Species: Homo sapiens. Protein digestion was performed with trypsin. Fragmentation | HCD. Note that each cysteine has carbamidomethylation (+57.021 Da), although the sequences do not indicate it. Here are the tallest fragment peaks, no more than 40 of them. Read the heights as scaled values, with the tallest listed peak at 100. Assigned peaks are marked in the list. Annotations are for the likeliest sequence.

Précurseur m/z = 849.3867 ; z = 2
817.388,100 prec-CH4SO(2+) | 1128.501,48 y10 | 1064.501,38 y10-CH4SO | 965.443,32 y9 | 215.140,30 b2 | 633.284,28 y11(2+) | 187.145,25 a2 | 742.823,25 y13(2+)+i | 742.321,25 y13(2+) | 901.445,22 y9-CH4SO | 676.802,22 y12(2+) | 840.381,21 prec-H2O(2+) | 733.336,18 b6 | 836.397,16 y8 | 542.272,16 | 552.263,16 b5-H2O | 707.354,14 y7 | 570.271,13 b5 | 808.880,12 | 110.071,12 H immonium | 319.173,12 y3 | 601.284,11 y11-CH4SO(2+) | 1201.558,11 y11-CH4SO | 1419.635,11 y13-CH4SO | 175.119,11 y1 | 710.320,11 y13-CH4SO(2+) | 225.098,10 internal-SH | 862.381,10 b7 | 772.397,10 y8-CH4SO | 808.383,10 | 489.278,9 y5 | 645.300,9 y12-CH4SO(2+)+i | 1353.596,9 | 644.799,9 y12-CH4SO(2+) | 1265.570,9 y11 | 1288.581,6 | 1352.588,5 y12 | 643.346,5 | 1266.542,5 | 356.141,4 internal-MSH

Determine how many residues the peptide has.
The peptide is 15 residues long.

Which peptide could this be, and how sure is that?
TLMSHYEEAM(ox)GLSGR (99%)

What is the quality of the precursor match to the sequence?
Calculation gives m/z 849.3847, hence an error of +2.3 ppm.

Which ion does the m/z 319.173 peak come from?
m/z 319.173 = y3; the last 3 residues (SGR), charge 1+.

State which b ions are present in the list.
b2, b5, b6 and b7.

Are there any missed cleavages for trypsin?
Zero missed sites.